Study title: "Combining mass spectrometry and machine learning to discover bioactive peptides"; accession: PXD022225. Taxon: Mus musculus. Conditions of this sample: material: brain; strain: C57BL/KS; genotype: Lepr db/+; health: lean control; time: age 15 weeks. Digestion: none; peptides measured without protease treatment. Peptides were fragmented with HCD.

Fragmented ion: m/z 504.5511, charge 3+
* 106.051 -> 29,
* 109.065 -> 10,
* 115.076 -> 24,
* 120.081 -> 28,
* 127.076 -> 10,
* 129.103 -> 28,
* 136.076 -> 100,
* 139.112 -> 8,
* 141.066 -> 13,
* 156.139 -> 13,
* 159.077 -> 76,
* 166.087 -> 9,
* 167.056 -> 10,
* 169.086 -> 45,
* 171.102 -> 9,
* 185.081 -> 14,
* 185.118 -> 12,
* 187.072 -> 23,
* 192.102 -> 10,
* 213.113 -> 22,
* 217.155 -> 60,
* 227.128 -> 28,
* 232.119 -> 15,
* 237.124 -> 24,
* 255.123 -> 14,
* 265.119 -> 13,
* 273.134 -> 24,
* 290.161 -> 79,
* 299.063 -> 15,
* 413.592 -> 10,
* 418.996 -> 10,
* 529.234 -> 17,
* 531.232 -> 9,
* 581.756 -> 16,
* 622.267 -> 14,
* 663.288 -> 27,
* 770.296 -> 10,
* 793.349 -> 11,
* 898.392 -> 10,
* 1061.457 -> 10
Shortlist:
#1 DAYTYKDRDDYS (99%)
Modifications: none | Molecular formula: C65H90N16O26 | Monoisotopic mass: 1510.6212 Da | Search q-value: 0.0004 | Protein: Vesicular glutamate transporter 2 (Slc17a6, Q8BLE7) | Position in protein: 571-582 | Observed mass: 1510.631 Da
Assignments: imm(Y) 136.076, a2 159.077, y1 106.051, y10^2+ 663.288, b2 187.072, y9^2+ 581.756, b10^2+ 622.267, y8 1061.457, y6 770.296, y7 898.392, y8^2+ 531.232